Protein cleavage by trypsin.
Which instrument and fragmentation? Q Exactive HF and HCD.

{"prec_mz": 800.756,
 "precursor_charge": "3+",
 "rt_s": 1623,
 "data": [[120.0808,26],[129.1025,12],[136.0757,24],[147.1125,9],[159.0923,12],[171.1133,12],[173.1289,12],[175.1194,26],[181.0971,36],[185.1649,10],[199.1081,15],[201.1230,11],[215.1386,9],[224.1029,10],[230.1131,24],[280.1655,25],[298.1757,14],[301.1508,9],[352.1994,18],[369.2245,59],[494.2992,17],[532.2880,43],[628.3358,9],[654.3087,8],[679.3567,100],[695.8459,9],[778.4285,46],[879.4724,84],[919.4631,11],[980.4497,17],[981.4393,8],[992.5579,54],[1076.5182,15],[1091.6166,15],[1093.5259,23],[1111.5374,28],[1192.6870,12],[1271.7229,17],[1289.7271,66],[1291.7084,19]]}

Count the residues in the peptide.
It has 23 residues.

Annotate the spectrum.
y1 (175.1194); y3 (369.2245); y4 (532.2880); y5 (679.3567); y6 (778.4285); y7 (879.4724); y8 (992.5579); y9 (1091.6166); y11 (1289.7271); b2 (230.1131); b3 (301.1508); b12 (1111.5374); y3-NH3 (352.1994); y11-H2O (1271.7229); b11-H2O (980.4497); b12-H2O (1093.5259); internal-PT-CO (171.1133); internal-SL-CO (173.1289); internal-PT-H2O (181.0971); internal-PT (199.1081); internal-SL (201.1230); internal-LT (215.1386); internal-PSL-H2O (280.1655); internal-PSL (298.1757); immonium F (120.0808); immonium Y (136.0757)

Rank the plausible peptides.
{"TQAGPNTSGPSLPTVLTVFYPPR": 0.99}

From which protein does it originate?
Sialoadhesin (Siglec1, Q62230), residues 578 to 600.

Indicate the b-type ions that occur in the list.
b2, b3 and b12.